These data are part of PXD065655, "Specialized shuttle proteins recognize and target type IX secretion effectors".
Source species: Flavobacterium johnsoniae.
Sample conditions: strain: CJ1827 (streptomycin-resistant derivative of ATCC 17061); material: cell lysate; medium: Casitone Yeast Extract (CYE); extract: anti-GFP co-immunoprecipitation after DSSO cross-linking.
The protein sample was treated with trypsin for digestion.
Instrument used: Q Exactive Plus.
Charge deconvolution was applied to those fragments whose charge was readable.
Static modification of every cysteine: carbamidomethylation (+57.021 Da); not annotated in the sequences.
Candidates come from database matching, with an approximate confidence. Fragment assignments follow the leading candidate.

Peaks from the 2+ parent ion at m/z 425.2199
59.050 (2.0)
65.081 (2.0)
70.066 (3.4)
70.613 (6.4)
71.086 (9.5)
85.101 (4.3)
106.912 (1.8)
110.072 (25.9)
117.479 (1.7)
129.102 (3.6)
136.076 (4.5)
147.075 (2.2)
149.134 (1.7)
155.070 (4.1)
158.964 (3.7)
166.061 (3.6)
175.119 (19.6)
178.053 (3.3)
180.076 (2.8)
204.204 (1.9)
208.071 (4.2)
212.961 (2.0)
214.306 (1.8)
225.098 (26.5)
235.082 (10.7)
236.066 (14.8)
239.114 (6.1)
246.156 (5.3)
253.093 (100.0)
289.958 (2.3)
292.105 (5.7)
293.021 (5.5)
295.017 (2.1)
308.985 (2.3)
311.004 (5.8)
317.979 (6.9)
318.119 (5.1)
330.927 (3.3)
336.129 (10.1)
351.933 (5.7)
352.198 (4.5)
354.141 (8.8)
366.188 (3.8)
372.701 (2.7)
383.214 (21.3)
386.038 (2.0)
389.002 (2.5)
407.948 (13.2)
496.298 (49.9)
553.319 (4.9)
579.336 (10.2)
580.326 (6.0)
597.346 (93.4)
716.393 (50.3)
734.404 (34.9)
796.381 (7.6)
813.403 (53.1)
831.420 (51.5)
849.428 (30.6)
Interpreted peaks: 253.093 [b2], 597.346 [y5], 716.393 [y6-H2O], 496.298 [y4], 734.404 [y6], 849.428 [p], 225.098 [a2], 110.072 [imm. H], 383.214 [y3], 175.119 [y1], 235.082 [b2-H2O], 579.336 [y5-H2O], 336.129 [b3-H2O], 354.141 [b3], 239.114 [internal HT], 580.326 [y5-NH3], 246.156 [y2], 352.198 [internal HTL], 366.188 [y3-NH3]
Rank 1: DHTLHAR
Est. probability: 0.99
Formula: C35H56N14O11
Calculated mass: 848.4253 Da
Precursor error: -0.1 ppm
Matched intensity: 66%
Source protein: Large ribosomal subunit protein bL27 (rpmA, A5FJP6)
Position in protein: 56-62
Taxon: Flavobacterium johnsoniae
Precursor neutral mass: 848.425 Da